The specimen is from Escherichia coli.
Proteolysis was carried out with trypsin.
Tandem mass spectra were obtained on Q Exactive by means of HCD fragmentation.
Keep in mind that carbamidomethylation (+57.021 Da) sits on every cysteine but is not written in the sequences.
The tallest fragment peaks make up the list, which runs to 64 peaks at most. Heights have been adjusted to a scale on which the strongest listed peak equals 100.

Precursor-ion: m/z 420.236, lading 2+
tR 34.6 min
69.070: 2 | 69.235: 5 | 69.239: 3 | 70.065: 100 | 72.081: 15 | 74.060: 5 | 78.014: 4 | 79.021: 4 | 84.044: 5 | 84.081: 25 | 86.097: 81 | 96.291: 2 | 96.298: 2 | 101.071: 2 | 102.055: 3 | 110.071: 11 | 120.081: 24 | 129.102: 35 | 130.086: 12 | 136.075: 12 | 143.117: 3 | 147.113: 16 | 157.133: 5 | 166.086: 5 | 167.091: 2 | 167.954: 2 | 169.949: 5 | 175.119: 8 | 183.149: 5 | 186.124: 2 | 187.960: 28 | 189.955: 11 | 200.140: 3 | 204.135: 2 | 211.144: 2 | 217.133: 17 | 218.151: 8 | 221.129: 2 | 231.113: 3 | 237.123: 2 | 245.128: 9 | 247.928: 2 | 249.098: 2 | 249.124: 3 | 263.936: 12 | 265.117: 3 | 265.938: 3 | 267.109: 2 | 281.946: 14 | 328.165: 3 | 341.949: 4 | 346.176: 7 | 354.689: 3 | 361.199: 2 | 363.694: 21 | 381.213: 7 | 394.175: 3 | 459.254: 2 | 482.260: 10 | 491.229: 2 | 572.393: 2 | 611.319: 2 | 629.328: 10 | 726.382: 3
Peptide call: LPFTYAK
Chance of being right: 99%
Theoretical neutral mass: 838.4589 Da; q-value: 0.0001; Protein match: PFL-like enzyme TdcE (tdcE, P42632); Taxon: Escherichia coli; Order taken from the database: none
Peak assignments: P immonium at 70.065 | T immonium at 74.060 | K-NH3 immonium at 84.081 | L/I immonium at 86.097 | F immonium at 120.081 | y1-H2O+ at 129.102 | y1-NH3+ at 130.086 | Y immonium at 136.075 | y1+ at 147.113 | a2+ at 183.149 | y2-H2O+ at 200.140 | b2+ at 211.144 | int(PF-CO) at 217.133 | y2+ at 218.151 | int(FT-CO) at 221.129 | int(FT-H2O) at 231.113 | int(TY-CO) at 237.123 | int(PF) at 245.128 | int(FT) at 249.124 | int(TY) at 265.117 | int(PFT-H2O) at 328.165 | int(PFT) at 346.176 | y6-H2O++ at 354.689 | y6++ at 363.694 | y3+ at 381.213 | b4+ at 459.254 | y4+ at 482.260 | y5-H2O+ at 611.319 | y5+ at 629.328 | y6+ at 726.382